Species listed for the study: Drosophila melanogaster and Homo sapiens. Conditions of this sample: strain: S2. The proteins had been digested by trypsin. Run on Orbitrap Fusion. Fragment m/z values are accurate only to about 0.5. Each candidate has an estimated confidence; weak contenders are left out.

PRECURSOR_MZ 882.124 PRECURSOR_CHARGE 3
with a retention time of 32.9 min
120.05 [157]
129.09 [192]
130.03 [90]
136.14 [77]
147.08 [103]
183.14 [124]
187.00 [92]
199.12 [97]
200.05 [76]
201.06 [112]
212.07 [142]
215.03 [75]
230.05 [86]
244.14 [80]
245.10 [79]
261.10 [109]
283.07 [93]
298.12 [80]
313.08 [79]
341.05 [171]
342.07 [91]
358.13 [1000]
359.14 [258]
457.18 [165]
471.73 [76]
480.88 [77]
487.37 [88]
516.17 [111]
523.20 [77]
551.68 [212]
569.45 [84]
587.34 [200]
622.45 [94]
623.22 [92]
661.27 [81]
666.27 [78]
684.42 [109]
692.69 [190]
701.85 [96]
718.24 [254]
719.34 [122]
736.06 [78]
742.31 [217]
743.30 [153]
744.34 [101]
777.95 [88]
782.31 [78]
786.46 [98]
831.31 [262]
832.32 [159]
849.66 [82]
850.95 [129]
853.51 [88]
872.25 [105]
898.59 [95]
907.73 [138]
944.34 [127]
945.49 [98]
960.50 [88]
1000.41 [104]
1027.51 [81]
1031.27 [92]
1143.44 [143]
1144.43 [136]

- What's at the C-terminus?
  Residue: lysine (K).

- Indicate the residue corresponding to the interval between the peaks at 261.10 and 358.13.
  A residue mass of 97.05, that of proline (P), matches the observed gap of 97.03.

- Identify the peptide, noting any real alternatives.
  KDPEASSSSAAAAAGTVAQILGGFVPNK
P(correct): 99%

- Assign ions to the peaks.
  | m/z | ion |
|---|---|
| 120.05 | imm(F) |
| 147.08 | y1 |
| 261.10 | y2 |
| 313.08 | a3 |
| 341.05 | b3 |
| 358.13 | y3 |
| 359.14 | y3 isotope |
| 457.18 | y4 |
| 480.88 | b10++ |
| 516.17 | b11++ |
| 523.20 | b5-H2O |
| 551.68 | b12++ |
| 587.34 | b13++ |
| 661.27 | y6 |
| 701.85 | b16++ |
| 718.24 | y7 |
| 719.34 | y7 isotope |
| 742.31 | b17-H2O++ |
| 777.95 | b18-H2O++ |
| 831.31 | y8 |
| 832.32 | y8 isotope |
| 850.95 | b19++ |
| 872.25 | b9-NH3 |
| 944.34 | y9 |
| 945.49 | y9 isotope |
| 1031.27 | b11 |
| 1143.44 | y11 |

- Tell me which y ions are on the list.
  y1, y2, y3, y4, y6, y7, y8, y9 and y11.